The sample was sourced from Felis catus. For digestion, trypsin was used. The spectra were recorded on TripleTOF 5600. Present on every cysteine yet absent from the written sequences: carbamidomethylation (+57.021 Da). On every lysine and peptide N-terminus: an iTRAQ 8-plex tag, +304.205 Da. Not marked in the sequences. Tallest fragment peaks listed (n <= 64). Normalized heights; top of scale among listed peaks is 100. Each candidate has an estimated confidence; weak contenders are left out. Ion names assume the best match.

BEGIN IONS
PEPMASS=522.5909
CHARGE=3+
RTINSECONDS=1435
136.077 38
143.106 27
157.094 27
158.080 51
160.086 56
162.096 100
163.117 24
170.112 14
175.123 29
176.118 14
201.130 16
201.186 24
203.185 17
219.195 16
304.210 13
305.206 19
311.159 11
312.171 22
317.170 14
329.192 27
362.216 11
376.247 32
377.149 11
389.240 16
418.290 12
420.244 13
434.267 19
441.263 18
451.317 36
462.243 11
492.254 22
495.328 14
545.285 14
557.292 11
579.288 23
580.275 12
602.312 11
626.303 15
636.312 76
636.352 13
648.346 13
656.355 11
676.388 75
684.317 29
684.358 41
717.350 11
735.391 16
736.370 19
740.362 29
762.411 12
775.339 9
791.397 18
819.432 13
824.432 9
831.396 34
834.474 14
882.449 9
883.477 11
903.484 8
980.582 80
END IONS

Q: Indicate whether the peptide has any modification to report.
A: Yes, it is modified: oxidation on M4.

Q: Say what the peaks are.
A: y3 +GPR 329.192, y4 +Y 492.254, y5 +S 579.288, y6 +G 636.312, y7 +V 735.391, b3 +TDY 684.358, b4 +M[Oxidation] 831.396, y3-NH3 312.171, a3 656.355, immonium Y 136.077

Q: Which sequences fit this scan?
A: TDYM[Oxidation]VGSYGPR
Est. probability: 99%

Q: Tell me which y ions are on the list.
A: y3, y4, y5, y6 and y7.

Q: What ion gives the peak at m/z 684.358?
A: Peak at m/z 684.358, assigned b3: the first 3 residues (TDY), charge 1+.